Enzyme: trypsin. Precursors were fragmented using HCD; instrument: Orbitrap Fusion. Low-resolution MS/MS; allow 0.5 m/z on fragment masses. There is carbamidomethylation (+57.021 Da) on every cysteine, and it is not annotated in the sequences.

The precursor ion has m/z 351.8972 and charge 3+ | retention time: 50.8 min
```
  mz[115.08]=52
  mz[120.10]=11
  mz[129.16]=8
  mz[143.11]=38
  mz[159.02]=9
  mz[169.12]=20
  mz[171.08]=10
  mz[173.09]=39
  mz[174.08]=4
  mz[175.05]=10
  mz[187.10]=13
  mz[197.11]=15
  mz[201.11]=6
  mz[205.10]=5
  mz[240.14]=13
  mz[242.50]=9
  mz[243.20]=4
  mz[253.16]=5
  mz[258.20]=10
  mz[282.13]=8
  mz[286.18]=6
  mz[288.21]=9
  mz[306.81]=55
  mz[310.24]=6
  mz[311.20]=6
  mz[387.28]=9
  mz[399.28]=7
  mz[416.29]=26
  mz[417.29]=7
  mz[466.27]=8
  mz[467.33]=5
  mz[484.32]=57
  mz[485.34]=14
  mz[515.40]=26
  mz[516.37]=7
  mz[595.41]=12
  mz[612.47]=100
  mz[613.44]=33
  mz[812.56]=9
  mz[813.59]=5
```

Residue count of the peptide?
Peptide length = 10 residues.

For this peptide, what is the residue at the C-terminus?
It is lysine (K).

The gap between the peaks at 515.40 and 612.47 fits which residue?
The spacing of 97.07 matches proline (P), whose residue mass is 97.05.

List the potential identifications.
AAVSIPVLRK, 0.98

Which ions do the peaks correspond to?
115.08 a2
129.16 y1-18
143.11 b2
242.50 y6(3+)
258.20 y4(2+)
286.18 y2-17
306.81 y5(2+)
399.28 y3-17
416.29 y3
417.29 y3 isotope
515.40 y4
516.37 y4 isotope
595.41 y5-17
612.47 y5
613.44 y5 isotope
812.56 y7
813.59 y7 isotope

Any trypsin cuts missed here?
The peptide has 1, after R9.

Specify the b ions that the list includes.
b2.

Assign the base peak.
m/z 612.47 represents y5, namely the last 5 residues (PVLRK), charge 1+.